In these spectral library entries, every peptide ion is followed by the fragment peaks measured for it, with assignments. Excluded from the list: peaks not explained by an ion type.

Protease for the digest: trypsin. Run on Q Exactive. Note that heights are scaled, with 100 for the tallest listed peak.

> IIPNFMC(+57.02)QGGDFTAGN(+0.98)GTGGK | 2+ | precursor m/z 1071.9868
184.108  10 int(PN-CO)
199.180  32 a2
204.134  11 y2
212.103  95 int(PN)
227.176  9 b2
261.156  26 y3
262.119  7 int(NF)
289.097  8 int(C(+57.02)Q)
359.171  100 int(PNF)
362.204  17 y4
393.159  5 int(NFM)
401.216  7 y5-H2O
419.225  78 y5
490.212  20 int(PNFM)
516.239  6 y6-H2O
534.253  47 y6
573.263  8 y7-H2O
591.273  69 y7
644.297  6 y8-H2O
650.241  12 int(PNFMC(+57.02))
662.311  40 y8
763.358  29 y9
778.298  8 int(PNFMC(+57.02)Q)
892.411  6 y10-H2O
910.428  30 y10
950.383  8 y19-NH3++
958.901  18 y19++
1025.453  10 y11
1082.473  20 y12
1121.483  9 y13-H2O
1139.497  58 y13
1249.542  5 y14-H2O
1250.532  23 y14-NH3
1267.549  11 y14
1410.570  9 y15-NH3
1427.584  33 y15
1558.623  19 y16
1705.694  9 y17
1916.804  6 y19
Match confidence: 99%

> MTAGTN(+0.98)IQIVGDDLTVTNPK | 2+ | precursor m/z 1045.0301
201.123  16 int(TV)
215.085  17 b2-H2O
229.118  22 int(N(+0.98)I)
233.094  19 b2
242.150  20 int(IQ)
244.165  69 y2
286.122  17 b3-H2O
345.140  41 int(AGTN(+0.98))
358.208  35 y3
459.255  46 y4
558.327  15 y5
559.214  31 b6-H2O
577.227  23 b6
659.370  19 y6
672.300  25 b7-H2O
690.310  13 b7
772.448  19 y7
818.369  13 b8
887.488  15 y8
1002.506  16 y9
1059.526  100 y10
1158.593  85 y11
1271.678  47 y12
1381.725  13 y13-H2O
1382.706  29 y13-NH3
1512.822  15 y14
Match confidence: 95%